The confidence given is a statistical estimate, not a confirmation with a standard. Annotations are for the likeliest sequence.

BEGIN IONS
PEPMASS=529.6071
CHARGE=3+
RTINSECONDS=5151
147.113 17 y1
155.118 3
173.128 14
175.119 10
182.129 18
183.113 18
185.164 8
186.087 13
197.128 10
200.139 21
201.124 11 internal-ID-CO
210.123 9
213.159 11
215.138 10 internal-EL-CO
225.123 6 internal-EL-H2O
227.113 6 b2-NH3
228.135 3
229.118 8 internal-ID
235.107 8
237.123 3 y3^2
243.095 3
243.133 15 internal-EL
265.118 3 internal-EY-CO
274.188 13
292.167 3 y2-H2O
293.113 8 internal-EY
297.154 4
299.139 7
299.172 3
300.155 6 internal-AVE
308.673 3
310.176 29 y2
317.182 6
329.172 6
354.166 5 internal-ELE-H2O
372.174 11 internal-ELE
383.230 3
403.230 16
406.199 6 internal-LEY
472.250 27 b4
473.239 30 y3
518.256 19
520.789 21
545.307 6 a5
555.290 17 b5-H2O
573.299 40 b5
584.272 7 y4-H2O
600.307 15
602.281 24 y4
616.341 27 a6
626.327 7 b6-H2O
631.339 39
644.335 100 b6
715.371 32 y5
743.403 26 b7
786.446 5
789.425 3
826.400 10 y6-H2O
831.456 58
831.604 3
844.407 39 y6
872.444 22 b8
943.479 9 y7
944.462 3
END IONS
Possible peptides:
1) SRIDTAVELEYYK	99%
Calculated monoisotopic mass: 1585.7988 Da
Precursor error: +0.4 ppm
Backbone bonds with an ion: 9 of 12
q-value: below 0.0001
Order not fixed by the main ion series: S1-D4
Likely interfering peptide: QVSIIDEVR, charge 2, m/z 529.80; its peaks: y1 at 175.119; b2 at 228.135; y2 at 274.188; y3 at 403.230; y4 at 518.256; y5 at 631.339; y7 at 831.456

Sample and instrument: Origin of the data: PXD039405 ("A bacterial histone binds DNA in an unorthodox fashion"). Sample details: organism: Bdellovibrio bacteriovorus; material: cells; extract: whole cell extract; method: Q Exactive, HCD, 120 min gradient. Protein cleavage by trypsin. Fragmentation by HCD.